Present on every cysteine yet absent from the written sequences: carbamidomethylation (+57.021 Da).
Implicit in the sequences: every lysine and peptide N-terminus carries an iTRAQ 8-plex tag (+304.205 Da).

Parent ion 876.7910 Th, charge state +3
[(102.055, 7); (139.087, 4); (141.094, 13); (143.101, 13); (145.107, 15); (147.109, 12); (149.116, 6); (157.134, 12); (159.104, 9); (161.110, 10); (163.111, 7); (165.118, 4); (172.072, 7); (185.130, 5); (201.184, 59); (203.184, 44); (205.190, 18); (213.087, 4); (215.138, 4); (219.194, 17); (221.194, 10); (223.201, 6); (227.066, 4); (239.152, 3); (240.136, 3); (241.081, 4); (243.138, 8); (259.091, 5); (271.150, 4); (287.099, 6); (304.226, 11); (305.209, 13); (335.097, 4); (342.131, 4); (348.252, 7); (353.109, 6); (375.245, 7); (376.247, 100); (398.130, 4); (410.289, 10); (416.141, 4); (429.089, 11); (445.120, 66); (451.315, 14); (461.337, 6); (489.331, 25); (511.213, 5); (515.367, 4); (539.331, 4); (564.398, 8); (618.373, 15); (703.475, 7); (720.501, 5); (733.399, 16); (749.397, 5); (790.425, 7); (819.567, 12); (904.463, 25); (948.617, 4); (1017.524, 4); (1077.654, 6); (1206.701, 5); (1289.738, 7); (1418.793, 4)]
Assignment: AIEDGNLEEM(ox)EEEVRLK, 99%
Modified residues: oxidation on M10
Chemical formula: C97[13C]14H186N28[15N]2O40S
Theoretical neutral mass: 2627.3574 Da
Mass error: -2.4 ppm
Matched intensity: 41%
Cleavages seen: 13 of 16
Residues the ladder does not order: L7-M10
Fragment matches: y1 (451.315), y2 (564.398), y3 (720.501), y4 (819.567), y4++ (410.289), y5 (948.617), y6 (1077.654), y6++ (539.331), y7 (1206.701), b1 (376.247), b2 (489.331), b3 (618.373), b4 (733.399), b5 (790.425), b6 (904.463), y3-NH3 (703.475), y8-CH4SO (1289.738), a1 (348.252), a2 (461.337), internal-DGN (287.099), internal-EDGN (416.141), E immonium (102.055), whole tag (305.209)

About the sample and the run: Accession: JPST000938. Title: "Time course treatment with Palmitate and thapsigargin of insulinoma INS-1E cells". Derived from Rattus rattus. Enzyme used for proteolysis: trypsin. Instrument used: LTQ Orbitrap Velos. Fragmentation used: HCD.